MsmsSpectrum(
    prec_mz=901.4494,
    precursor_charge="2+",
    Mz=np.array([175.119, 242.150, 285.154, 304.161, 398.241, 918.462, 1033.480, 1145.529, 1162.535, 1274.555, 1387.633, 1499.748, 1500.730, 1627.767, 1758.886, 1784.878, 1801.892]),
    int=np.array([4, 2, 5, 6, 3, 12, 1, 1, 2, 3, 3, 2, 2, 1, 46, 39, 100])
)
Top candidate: [+43.0058]-IQLLEEDLERSEER
How sure: high
Modified residues: carbamylation on the N-terminus
Precursor mass error: -0.6 ppm
Bonds covered: 7 of 13
Fragment matches: {"175.119": "y_1", "285.154": "b_2", "304.161": "y_2", "398.241": "b_3", "918.462": "y_7", "1033.480": "y_8", "1145.529": "y_9-NH3", "1162.535": "y_9", "1274.555": "y_10-NH3", "1387.633": "y_11-NH3", "1499.748": "y_12-H2O", "1500.730": "y_12-NH3", "1627.767": "b_13", "1801.892": "parent"}

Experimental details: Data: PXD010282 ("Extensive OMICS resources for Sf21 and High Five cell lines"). Species listed for the study: Spodoptera frugiperda and Trichoplusia ni. The sample: strain: High Five; material: cells; extract: tryptic peptides, high pH reversed-phase prefractionated; method: MaxQuant Andromeda peak list, HCD FTMS. Protein cleavage by trypsin. Charge deconvolution was applied to those fragments whose charge was readable.